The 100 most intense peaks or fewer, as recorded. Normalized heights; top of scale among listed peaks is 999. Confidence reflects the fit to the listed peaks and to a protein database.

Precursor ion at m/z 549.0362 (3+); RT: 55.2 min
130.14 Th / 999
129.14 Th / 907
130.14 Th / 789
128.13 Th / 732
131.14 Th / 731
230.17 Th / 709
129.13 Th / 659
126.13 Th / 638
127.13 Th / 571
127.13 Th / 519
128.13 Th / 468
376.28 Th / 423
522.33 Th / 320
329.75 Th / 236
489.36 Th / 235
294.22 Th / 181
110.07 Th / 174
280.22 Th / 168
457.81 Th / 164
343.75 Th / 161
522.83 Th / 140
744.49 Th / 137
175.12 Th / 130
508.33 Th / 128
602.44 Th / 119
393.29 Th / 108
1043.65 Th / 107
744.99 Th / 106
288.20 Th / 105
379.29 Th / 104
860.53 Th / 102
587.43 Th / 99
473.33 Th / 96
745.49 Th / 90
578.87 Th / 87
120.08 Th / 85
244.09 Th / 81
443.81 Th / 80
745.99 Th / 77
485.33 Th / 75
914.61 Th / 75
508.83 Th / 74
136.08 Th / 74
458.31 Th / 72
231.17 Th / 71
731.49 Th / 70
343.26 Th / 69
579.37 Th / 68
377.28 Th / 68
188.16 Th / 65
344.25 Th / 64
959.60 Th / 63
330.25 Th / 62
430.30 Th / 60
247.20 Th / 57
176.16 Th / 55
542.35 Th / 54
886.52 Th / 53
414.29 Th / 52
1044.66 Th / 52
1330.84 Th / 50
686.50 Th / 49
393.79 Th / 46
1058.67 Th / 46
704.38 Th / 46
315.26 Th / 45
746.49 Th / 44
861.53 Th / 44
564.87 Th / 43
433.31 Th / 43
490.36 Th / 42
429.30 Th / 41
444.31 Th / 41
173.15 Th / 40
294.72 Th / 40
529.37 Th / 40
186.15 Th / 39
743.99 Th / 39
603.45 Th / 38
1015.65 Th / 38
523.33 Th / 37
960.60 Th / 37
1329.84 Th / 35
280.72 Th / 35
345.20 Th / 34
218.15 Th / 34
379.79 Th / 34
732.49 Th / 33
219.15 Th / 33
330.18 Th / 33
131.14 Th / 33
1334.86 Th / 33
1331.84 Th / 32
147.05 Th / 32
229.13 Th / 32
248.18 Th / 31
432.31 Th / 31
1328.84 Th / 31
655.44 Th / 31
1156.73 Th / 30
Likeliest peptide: (tmt)-K(tmt)VVEELLK(tmt)
Probability correct: 0.99
Mods: a TMT 6/10/11-plex tag on the N-terminus, a TMT 6/10/11-plex tag on K1 and a TMT 6/10/11-plex tag on K8 | Elemental formula: C68[13C]12H140N13[15N]3O19 | Theoretical neutral mass: 1644.0794 Da | Cleavages seen: 7 of 7 | Protein match: Myosin XVIIIb (Myo18b, E9PV66) | Observed mass: 1644.087 Da | Order not shown by the fragments: none
Assigned peaks: 126.13 (reporter ion); 127.13 (reporter ion); 127.13 (reporter ion); 128.13 (reporter ion); 128.13 (reporter ion); 129.13 (reporter ion); 129.14 (reporter ion); 130.14 (reporter ion); 130.14 (reporter ion); 131.14 (reporter ion); 131.14 (reporter ion); 230.17 (cleaved tag); 231.17 (cleaved tag 13C); 294.22 (b1++); 294.72 (b1++ 13C); 343.75 (b2++); 344.25 (b2++ 13C); 376.28 (y1); 377.28 (y1 13C); 393.29 (b3++); 393.79 (b3++ 13C); 457.81 (b4++); 458.31 (b4++ 13C); 489.36 (y2); 490.36 (y2 13C); 522.33 (b5++); 522.83 (b5++ 13C); 523.33 (b5++ 13C2); 578.87 (b6++); 579.37 (b6++ 13C); 587.43 (b1); 602.44 (y3); 603.45 (y3 13C); 686.50 (b2); 731.49 (y4); 732.49 (y4 13C); 860.53 (y5); 861.53 (y5 13C); 914.61 (b4); 959.60 (y6); 960.60 (y6 13C); 1015.65 (a5); 1043.65 (b5); 1044.66 (b5 13C); 1058.67 (y7); 1156.73 (b6)

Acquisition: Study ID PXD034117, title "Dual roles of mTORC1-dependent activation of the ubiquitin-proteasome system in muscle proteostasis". The sample was prepared from Mus musculus. Conditions of this sample: material: skeletal muscle. Digest: trypsin. Data were collected on Q Exactive HF.